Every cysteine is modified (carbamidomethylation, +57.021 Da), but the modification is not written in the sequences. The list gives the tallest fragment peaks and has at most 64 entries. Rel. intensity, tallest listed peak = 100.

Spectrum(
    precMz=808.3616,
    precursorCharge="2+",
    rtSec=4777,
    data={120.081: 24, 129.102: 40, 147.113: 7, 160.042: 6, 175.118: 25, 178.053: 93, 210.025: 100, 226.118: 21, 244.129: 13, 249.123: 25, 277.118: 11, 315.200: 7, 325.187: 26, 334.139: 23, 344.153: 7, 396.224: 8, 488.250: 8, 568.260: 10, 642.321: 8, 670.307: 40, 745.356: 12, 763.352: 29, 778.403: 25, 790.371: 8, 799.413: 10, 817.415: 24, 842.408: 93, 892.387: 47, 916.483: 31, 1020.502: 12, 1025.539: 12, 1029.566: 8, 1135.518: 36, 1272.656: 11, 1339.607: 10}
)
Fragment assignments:
175.118: y1 +R
763.352: y7
892.387: y8 +E
1135.518: y10 +DK
568.260: y10^2
1339.607: y12 +GF
670.307: y12^2
277.118: b2 +FE
334.139: b3 +G
249.123: a2
344.153: ANAS internal
120.081: immonium F
Interpretation: FEGFDKEMNANASR
Certainty: 0.99
PTMs: none
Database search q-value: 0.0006
Protein's organism: Drosophila melanogaster
Observed mass: 1614.709 Da
Order not shown by the fragments: F1-E2, D5-K6, M8-S13
Further peaks fit a co-eluting peptide: VSGVDQIVDKDNGIR/2 at m/z 807.92, with b3 244.129, y7 817.415, y8 916.483, y9 1029.566, y11 1272.656

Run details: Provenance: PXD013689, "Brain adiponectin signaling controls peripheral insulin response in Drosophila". The sample material stems from Drosophila melanogaster. Conditions of this sample: material: whole larvae lysate; extract: anti-Myc immunoprecipitation. Proteins were cut into peptides with trypsin. Analysis was carried out on Q Exactive.